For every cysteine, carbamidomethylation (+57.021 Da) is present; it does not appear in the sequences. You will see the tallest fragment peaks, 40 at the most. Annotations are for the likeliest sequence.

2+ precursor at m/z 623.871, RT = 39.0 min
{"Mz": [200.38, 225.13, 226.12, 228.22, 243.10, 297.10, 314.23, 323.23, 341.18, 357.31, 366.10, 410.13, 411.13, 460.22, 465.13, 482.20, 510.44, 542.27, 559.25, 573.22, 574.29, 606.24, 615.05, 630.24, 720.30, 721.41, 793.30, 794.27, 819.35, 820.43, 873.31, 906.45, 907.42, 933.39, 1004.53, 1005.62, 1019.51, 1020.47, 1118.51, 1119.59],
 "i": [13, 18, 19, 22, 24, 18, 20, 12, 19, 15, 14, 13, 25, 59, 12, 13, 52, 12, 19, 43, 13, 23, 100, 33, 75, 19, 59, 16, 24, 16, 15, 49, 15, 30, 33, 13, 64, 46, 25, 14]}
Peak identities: {"559.25": "y4", "630.24": "y5 +A", "793.30": "y6 +Y", "906.45": "y7 +L", "1019.51": "y8 +I", "510.44": "y8++", "1118.51": "y9 +V", "228.22": "b2 +KV", "341.18": "b3 +I", "542.27": "y4-NH3", "323.23": "b3-H2O", "615.05": "prec-H2O++", "794.27": "y6 isotope", "907.42": "y7 isotope", "1020.47": "y8 isotope", "1119.59": "y9 isotope"}
Peptide call: KVILYAPTWR
Est. probability: 0.99
Mods: none; Formula: C61H95N15O13; Intensity explained: 50%; Bond coverage: 6 of 9; Protein match: Teichoic acid poly(glycerol phosphate) polymerase (tagF, P13485); Residues: 567-576; Protein's organism: Bacillus subtilis; Observed mass: 1245.727 Da

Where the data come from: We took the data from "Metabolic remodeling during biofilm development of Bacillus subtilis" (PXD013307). The origin of the sample is Bacillus subtilis subsp. subtilis NCIB 3610 = ATCC 6051 = DSM 10. Recorded for this sample: strain: NCIB 3610; material: pellicle biofilm cells; time: 32 h. The peptides come from proteins digested with trypsin. MS2 fragmentation method: HCD. Fragment masses are of low resolution, good to about 0.5 m/z.